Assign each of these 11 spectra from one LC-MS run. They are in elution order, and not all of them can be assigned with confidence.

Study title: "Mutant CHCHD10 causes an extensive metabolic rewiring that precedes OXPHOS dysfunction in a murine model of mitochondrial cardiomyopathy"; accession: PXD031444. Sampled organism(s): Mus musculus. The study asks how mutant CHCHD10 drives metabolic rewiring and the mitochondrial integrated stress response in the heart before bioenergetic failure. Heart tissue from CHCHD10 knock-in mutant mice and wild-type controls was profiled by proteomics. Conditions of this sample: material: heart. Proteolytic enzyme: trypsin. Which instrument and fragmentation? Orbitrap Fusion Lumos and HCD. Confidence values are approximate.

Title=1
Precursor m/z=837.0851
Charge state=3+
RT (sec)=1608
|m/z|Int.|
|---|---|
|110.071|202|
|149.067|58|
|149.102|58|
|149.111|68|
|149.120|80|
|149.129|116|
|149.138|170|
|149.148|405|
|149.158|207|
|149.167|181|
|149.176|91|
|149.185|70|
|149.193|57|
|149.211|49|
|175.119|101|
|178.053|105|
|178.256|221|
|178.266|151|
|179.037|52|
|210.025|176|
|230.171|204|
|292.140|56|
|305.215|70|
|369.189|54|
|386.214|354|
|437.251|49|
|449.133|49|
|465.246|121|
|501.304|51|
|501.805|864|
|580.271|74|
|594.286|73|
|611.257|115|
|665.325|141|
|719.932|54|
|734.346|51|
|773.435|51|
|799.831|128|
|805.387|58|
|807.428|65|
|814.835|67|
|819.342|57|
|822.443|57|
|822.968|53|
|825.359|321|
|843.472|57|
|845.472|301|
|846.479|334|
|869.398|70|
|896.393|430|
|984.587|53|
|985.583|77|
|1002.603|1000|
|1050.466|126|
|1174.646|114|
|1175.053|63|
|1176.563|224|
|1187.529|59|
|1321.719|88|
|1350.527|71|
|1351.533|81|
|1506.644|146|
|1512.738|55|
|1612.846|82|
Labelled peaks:
175.12,y1 +R
386.21,y4 +PGG
1002.60,y7 +PSK[+304.2071]
501.81,y7(2+)
1174.65,y9 +GD
1321.72,y10 +F
1612.85,y13 +PGH
465.25,b1 +[+304.2071]-C[+57.0215]
594.29,b2 +E
665.33,b3 +A
825.36,b4 +C[+57.0215]
896.39,b5 +A
1050.47,b7 +PG
1187.53,b8 +H
1506.64,b11 +FGD
369.19,y4-NH3
984.59,y7-H2O
985.58,y7-NH3
437.25,a1
292.14,internal PGH
611.26,internal PGHFGD
110.07,H immonium
305.22,cleaved tag
Assignment: [+304.2071]-C[+57.0215]EAC[+57.0215]APGHFGDPSK[+304.2071]PGGR as its M+1 isotope
Certainty: 99%
Molecular formula: C94[13C]14H168N28[15N]4O32S2
Cleavages seen: 11 of 17
Source protein: Laminin subunit beta-2 (Lamb2, Q61292)

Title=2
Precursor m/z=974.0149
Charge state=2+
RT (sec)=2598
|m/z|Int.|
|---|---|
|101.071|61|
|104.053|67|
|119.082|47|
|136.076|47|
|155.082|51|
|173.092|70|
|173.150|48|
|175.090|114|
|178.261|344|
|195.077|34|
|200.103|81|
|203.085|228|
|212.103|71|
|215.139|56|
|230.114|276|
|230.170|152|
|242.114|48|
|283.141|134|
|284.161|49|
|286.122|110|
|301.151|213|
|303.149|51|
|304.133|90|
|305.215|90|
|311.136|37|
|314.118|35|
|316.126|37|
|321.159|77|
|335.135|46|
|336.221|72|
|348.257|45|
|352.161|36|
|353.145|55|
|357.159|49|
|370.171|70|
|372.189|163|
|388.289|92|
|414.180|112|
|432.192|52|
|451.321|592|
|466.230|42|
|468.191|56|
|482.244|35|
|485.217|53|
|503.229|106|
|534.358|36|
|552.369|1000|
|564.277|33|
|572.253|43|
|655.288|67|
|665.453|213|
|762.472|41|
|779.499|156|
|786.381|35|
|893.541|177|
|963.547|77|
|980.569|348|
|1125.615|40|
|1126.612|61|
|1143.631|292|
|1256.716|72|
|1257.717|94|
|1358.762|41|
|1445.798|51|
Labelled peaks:
451.32,y1 +K[+304.2071]
552.37,y2 +T
665.45,y3 +I
779.50,y4 +N
893.54,y5 +N
980.57,y6 +S
1143.63,y7 +Y
1256.72,y8 +L
203.09,b2 +MA
304.13,b3 +T
432.19,b4 +Q
503.23,b5 +A
534.36,y2-H2O
762.47,y4-NH3
963.55,y6-NH3
1125.62,y7-H2O
1126.61,y7-NH3
286.12,b3-H2O
414.18,b4-H2O
485.22,b5-H2O
572.25,b6-H2O
786.38,b8-H2O
175.09,a2
155.08,internal AT-H2O
173.09,internal AT
200.10,internal QA
212.10,internal TQ-H2O
215.14,internal TL
230.11,internal TQ
283.14,internal ATQ-H2O
301.15,internal ATQ
316.13,internal SNN
372.19,internal ATQA
101.07,Q immonium
104.05,M immonium
136.08,Y immonium
305.22,cleaved tag
1257.72,y8 iso1
Assignment: MATQASTLYSNNITK[+304.2071]
Certainty: 99%
Molecular formula: C77[13C]7H140N20[15N]2O28S
Cleavages seen: 12 of 14
Source protein: NAD(P) transhydrogenase, mitochondrial (Nnt, Q61941)

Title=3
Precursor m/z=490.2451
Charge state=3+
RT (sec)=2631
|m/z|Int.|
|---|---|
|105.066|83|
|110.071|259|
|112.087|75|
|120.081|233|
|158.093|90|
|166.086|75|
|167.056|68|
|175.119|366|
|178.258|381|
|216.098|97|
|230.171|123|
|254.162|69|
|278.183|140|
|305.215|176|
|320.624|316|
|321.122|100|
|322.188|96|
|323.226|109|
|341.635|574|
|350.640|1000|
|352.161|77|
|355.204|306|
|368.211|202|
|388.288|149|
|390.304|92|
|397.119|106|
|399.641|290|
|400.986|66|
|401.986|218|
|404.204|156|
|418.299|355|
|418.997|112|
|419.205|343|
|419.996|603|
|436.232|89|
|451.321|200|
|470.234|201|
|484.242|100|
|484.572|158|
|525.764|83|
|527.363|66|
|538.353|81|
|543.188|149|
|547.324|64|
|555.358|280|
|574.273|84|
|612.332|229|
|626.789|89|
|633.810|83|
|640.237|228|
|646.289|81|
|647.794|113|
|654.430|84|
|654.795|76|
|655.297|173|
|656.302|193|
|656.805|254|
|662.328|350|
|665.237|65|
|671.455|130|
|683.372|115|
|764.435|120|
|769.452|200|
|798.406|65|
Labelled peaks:
175.12,y1 +R
322.19,y2 +F
436.23,y3 +N
350.64,y5(2+) +PE[+37.9469]
418.30,b1 +[+304.2071]-L
555.36,b2 +H
278.18,b2(2+)
654.43,b3 +V
769.45,b4 +D
574.27,b7(2+) +PE[+37.9469]N
158.09,y1-NH3
419.21,y3-NH3
341.64,y5-H2O(2+)
399.64,y6-NH3(2+)
390.30,a1
527.36,a2
484.24,p-H2O(3+)
484.57,p-NH3(3+)
352.16,internal HVD
110.07,H immonium
112.09,R-NH3 immonium
120.08,F immonium
305.22,cleaved tag
Assignment: [+304.2071]-LHVDPENFR with a calcium ion in place of two protons (+37.947 Da); the site is not settled
Certainty: 90%

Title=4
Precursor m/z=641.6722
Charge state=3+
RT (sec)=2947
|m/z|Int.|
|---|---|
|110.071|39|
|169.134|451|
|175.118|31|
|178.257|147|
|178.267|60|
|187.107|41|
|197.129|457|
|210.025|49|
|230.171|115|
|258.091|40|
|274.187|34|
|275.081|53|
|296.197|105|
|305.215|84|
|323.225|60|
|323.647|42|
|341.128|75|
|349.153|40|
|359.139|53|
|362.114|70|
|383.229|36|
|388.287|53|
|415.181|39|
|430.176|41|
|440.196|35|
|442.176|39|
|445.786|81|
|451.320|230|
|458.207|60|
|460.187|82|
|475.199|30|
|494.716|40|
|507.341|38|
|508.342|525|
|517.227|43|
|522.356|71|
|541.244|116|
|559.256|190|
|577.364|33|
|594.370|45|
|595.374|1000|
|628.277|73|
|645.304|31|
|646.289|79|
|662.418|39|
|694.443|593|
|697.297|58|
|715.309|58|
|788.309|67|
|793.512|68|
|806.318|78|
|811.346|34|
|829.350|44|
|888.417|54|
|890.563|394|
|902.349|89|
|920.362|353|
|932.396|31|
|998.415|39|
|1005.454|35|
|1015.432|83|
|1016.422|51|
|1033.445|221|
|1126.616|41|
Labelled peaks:
451.32,y1 +K[+304.2071]
508.34,y2 +G
595.37,y3 +S
694.44,y4 +V
793.51,y5 +V
890.56,y6 +P
445.79,y6(2+)
359.14,b3 +TPC[+57.0215]
460.19,b4 +T
559.26,b5 +V
646.29,b6 +S
806.32,b7 +C[+57.0215]
920.36,b8 +N
1033.45,b9 +I
577.36,y3-H2O
341.13,b3-H2O
442.18,b4-H2O
541.24,b5-H2O
628.28,b6-H2O
788.31,b7-H2O
902.35,b8-H2O
1015.43,b9-H2O
1016.42,b9-NH3
1005.45,a9
169.13,internal PV-CO
187.11,internal VS
197.13,internal PV
258.09,internal PC[+57.0215]
275.08,internal C[+57.0215]N
296.20,internal PVV
362.11,internal SC[+57.0215]N
383.23,internal PVVS
458.21,internal PC[+57.0215]TV
475.20,internal SC[+57.0215]NI
305.22,cleaved tag
Assignment: TPC[+57.0215]TVSC[+57.0215]NIPVVSGK[+304.2071]
Certainty: 99%
Molecular formula: C75[13C]7H140N20[15N]2O26S2
Cleavages seen: 12 of 14
Source protein: Fibrinogen beta chain (Fgb, Q8K0E8)

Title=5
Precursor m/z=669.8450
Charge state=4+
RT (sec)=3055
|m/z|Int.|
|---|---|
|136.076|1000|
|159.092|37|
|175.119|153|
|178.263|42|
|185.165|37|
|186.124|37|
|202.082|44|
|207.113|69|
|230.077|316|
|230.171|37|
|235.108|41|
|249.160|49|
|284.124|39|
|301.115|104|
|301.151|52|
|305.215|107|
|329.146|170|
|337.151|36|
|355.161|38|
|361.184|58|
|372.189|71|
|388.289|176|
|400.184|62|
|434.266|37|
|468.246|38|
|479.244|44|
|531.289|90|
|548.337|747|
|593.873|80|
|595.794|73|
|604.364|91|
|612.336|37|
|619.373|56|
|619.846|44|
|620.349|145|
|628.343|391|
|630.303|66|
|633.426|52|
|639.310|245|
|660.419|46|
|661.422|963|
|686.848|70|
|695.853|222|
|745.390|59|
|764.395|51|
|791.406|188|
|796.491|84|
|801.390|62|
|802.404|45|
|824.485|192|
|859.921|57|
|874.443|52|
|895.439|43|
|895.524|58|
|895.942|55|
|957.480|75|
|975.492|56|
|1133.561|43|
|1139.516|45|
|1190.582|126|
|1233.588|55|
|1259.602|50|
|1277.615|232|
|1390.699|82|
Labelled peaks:
175.12,y1 +R
361.18,y3 +AD
531.29,y5 +GI
628.34,y6 +P
791.41,y7 +Y
548.34,b2 +K[+304.2071]D
661.42,b3 +L
824.49,b4 +Y
895.52,b5 +A
874.44,y8-CH4SO
975.49,y9-CH4SO
1133.56,y11-CH4SO
1190.58,y12-CH4SO
1277.62,y13-CH4SO
1390.70,y14-CH4SO
633.43,a3
796.49,a4
202.08,internal SGG
207.11,internal YA-CO
235.11,internal YA
136.08,Y immonium
305.22,cleaved tag
Assignment: K[+304.2071]DLYANNVLSGGTTM[+15.9949]YPGIADR
Certainty: 90%
Molecular formula: C110[13C]7H187N29[15N]2O38S
Cleavages seen: 9 of 21

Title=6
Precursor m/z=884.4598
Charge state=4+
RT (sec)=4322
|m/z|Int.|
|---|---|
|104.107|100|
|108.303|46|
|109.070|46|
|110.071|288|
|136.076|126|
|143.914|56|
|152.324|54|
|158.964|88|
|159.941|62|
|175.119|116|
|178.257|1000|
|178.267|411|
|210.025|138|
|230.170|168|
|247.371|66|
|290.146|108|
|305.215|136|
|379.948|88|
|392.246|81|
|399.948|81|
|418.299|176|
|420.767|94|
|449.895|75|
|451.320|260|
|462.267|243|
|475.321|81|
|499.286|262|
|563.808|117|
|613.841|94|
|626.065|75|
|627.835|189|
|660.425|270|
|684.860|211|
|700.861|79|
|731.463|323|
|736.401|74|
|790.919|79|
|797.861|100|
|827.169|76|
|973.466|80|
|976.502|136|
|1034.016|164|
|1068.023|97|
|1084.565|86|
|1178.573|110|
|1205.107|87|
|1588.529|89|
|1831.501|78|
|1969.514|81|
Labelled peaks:
175.12,y1 +R
462.27,y4 +SIS
736.40,y10(2+)
976.50,y14(2+)
1034.02,y15(2+) +D
418.30,b1 +[+304.2071]-L
660.43,b3 +LE
731.46,b4 +A
499.29,b6(2+) +HE
563.81,b7(2+) +E
627.84,b8(2+) +Q
684.86,b9(2+) +N
110.07,H immonium
136.08,Y immonium
305.22,cleaved tag
Assignment: [+304.2071]-LLEAHEEQNVDSYTEAVK[+304.2071]EYDSISR as its M+1 isotope
Certainty: 98%
Molecular formula: C141[13C]14H243N35[15N]4O54
Cleavages seen: 12 of 24
Source protein: Alpha-soluble NSF attachment protein (Napa, Q9DB05)

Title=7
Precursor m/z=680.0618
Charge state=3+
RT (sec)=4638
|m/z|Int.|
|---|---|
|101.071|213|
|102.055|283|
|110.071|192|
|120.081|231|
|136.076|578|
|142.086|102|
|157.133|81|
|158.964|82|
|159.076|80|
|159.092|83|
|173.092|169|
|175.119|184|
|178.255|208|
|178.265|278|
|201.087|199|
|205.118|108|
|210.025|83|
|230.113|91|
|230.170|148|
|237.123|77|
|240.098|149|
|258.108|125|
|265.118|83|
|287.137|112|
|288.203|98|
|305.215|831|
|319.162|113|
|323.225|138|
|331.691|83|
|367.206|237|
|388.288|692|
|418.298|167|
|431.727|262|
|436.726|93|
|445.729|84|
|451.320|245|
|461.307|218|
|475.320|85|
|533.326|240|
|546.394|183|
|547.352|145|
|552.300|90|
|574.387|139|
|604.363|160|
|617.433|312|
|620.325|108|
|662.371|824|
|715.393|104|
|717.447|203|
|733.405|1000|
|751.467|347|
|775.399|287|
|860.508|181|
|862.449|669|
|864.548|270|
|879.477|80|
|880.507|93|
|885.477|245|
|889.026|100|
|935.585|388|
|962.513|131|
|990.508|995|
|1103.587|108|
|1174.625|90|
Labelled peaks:
175.12,y1 +R
533.33,b2 +[+304.2071]-DL
662.37,b3 +E
733.41,b4 +A
1103.59,b7 +QIE
1174.63,b8 +A
715.39,b4-H2O
101.07,Q immonium
102.06,E immonium
305.22,cleaved tag
Assignment: [+304.2071]-DLEAQIEAANK[+304.2071]AR as its M+1 isotope
Certainty: 95%
Molecular formula: C75[13C]14H151N21[15N]4O28
Cleavages seen: 6 of 12
Source protein: Myosin-10 (Myh10, Q61879)

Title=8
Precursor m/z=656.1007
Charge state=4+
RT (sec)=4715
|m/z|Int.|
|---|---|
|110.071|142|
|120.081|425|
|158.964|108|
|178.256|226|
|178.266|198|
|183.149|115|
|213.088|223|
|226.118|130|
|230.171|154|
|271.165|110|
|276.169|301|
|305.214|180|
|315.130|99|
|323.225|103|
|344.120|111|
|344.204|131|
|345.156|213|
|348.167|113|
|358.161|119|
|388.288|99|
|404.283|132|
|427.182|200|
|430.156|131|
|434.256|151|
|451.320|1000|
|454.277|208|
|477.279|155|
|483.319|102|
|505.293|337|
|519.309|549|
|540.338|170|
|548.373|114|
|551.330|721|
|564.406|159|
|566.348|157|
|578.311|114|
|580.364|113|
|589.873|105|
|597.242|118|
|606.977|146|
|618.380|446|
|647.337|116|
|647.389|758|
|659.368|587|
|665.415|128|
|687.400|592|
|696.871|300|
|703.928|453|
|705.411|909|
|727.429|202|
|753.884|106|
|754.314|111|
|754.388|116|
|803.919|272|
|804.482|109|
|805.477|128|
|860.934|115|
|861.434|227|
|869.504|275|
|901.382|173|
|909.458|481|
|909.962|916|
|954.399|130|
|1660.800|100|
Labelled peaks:
451.32,y1 +K[+304.2071]
564.41,y2 +L
578.31,y7(2+)
753.88,y10(2+) +DVH
860.93,y12(2+) +DV
909.46,y13(2+) +P
404.28,b1 +[+304.2071]-V
519.31,b2 +D
618.38,b3 +V
705.41,b4 +S
804.48,b5 +V
687.40,b4-H2O
427.18,internal PDVD
110.07,H immonium
305.21,cleaved tag
754.39,y10(2+) iso1
861.43,y12(2+) iso1
909.96,y13(2+) iso1
Assignment: [+304.2071]-VDVSVPDVDVHGPDWNLK[+304.2071] with a sodium ion in place of a proton (+21.982 Da); the site is not settled
Certainty: 90%
Source protein: AHNAK nucleoprotein (Ahnak, E9Q616)

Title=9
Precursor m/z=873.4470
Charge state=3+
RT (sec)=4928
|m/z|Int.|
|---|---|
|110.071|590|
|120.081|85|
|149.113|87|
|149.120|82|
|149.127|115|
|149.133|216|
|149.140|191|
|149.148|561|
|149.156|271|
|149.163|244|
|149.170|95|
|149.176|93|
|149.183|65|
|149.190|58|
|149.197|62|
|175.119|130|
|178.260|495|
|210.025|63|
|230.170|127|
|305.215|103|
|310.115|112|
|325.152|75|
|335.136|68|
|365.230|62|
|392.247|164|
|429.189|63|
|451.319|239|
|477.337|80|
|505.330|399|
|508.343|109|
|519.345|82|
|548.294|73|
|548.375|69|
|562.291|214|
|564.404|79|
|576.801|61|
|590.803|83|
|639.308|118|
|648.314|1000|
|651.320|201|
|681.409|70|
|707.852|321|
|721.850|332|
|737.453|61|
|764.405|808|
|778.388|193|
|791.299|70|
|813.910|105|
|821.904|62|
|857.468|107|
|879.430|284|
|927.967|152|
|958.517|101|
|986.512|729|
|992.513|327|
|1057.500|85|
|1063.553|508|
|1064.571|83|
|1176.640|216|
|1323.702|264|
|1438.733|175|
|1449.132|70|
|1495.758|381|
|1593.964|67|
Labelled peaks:
175.12,y1 +R
651.32,y6
764.41,y7 +L
879.43,y8 +D
992.51,y9 +L
1063.55,y10 +A
1176.64,y11 +L
1323.70,y12 +F
1438.73,y13 +D
1495.76,y14 +G
1057.50,y20(2+)
392.25,b1 +[+304.2071]-S
505.33,b2 +I
857.47,b6
986.51,b7 +E
562.29,b8(2+) +H
590.80,b9(2+) +G
648.31,b10(2+) +D
721.85,b11(2+) +F
778.39,b12(2+) +L
813.91,b13(2+) +A
927.97,b15(2+) +LD
639.31,b10-H2O(2+)
477.34,a2
958.52,a7
310.12,internal HGD
110.07,H immonium
120.08,F immonium
305.22,cleaved tag
Assignment: [+304.2071]-SIPD[-18.0106]GTEHGDFLALDLGGTNFR
Certainty: 50%
Alternative assignments: [+304.2071]-SIPDGT[-18.0106]EHGDFLALDLGGTNFR 20%; [+304.2071]-SIPDGTE[-18.0106]HGDFLALDLGGTNFR 15%
The doubt is over which residue is modified.
Source protein: Hexokinase-1 (Hk1, P17710)

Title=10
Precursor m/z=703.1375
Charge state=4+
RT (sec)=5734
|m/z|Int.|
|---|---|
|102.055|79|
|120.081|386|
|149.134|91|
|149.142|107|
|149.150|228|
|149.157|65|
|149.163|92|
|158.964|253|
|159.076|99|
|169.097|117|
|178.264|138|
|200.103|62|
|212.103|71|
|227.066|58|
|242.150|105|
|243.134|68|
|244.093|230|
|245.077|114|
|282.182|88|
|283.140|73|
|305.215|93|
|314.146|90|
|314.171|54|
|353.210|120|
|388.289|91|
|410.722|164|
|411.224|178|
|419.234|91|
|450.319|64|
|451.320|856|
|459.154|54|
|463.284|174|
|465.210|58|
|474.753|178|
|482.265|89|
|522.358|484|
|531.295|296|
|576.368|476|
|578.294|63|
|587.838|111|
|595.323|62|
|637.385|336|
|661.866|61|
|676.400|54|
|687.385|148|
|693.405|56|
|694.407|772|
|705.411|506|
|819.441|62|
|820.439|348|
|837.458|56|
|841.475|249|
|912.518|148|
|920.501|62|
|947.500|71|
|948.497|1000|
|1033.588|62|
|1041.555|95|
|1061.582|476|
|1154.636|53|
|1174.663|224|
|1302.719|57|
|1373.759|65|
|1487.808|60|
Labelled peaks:
451.32,y1 +K[+304.2071]
522.36,y2 +A
637.39,y3 +N[+0.9840]
694.41,y4 +G
841.48,y5 +F
912.52,y6 +A
1041.56,y7 +E
1154.64,y8 +L
661.87,y10(2+) +PA
463.28,b2 +[+304.2071]-GT
576.37,b3 +L
705.41,b4 +E
820.44,b5 +D
948.50,b6 +Q
1061.58,b7 +I
1174.66,b8 +I
1302.72,b9 +Q
1373.76,b10 +A
1487.81,b11 +N
676.40,y4-H2O
920.50,a6
1033.59,a7
169.10,internal PA
200.10,internal QA
212.10,internal NP
227.07,internal ED-H2O
242.15,internal QI
243.13,internal LE
244.09,internal DQ
245.08,internal ED
282.18,internal PAL
283.14,internal ANP
314.15,internal QAN
314.17,internal ALE
411.22,internal PALE
482.27,internal PALEA
102.06,E immonium
120.08,F immonium
305.22,cleaved tag
Assignment: [+304.2071]-GTLEDQIIQANPALEAFGN[+0.9840]AK[+304.2071]
Certainty: 99%
Molecular formula: C112[13C]14H203N27[15N]4O40
Cleavages seen: 18 of 20

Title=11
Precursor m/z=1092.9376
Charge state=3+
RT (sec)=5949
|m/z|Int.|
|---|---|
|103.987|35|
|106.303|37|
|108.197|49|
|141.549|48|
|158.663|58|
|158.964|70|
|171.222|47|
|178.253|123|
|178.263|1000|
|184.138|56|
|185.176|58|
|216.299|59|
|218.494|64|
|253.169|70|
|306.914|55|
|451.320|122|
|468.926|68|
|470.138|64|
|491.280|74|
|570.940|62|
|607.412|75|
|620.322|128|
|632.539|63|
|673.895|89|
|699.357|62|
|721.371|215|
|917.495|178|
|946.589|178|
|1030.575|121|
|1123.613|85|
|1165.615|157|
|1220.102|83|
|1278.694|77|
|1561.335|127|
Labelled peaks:
451.32,y1 +K[+304.2071]
607.41,y3 +GV
946.59,y6 +PEL
1123.61,y18(2+)
491.28,b2 +[+304.2071]-GE
620.32,b3 +E
721.37,b4 +T
917.50,b6 +PV
1030.58,b7 +I
1165.62,b19(2+)
Assignment: [+304.2071]-GEETPVIVGSALC[+57.0215]ALEQRDPELGVK[+304.2071] as its M+1 isotope
Certainty: 90%
Molecular formula: C130[13C]14H241N33[15N]4O46S
Cleavages seen: 8 of 24
Source protein: Elongation factor Tu, mitochondrial (Tufm, Q8BFR5)